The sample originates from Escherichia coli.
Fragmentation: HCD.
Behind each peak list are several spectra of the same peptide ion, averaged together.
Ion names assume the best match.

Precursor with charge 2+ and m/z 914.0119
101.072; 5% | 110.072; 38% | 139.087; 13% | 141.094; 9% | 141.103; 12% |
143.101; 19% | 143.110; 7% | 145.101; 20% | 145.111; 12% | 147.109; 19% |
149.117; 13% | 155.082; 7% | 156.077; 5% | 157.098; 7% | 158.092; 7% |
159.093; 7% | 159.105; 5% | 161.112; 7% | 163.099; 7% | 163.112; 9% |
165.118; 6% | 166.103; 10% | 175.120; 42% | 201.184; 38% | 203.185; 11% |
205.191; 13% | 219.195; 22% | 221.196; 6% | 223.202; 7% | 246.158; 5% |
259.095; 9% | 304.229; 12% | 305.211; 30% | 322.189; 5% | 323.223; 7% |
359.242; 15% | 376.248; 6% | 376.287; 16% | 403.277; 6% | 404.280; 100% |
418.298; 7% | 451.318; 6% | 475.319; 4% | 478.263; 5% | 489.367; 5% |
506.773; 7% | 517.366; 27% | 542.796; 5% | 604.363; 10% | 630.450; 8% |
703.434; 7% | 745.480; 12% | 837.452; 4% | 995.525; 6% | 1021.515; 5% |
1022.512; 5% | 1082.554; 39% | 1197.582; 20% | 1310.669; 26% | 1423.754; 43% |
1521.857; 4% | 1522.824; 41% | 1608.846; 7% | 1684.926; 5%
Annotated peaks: y1 = 175.120 | y2 = 246.158 | y3 = 359.242 | y7 = 837.452 | y9 = 995.525 | y10 = 1082.554 | y11 = 1197.582 | y12 = 1310.669 | y13 = 1423.754 | b1 = 404.280 | b2 = 517.366 | b3 = 630.450 | b4 = 745.480 | y1-NH3 = 158.092 | a1 = 376.287 | whole tag = 305.211
Call: (+304.21)-VILDSGTTTFEIAR (99%)
Monoisotopic mass: 1826.0092 Da | Intensity explained: 44% | Cleavages seen: 9 of 13 | Protein: Putative aga operon transcriptional repressor (agaR, P0ACK2) | Position in protein: 110-123 | Organism: Escherichia coli | Residues the ladder does not order: G6-T7, T8-E11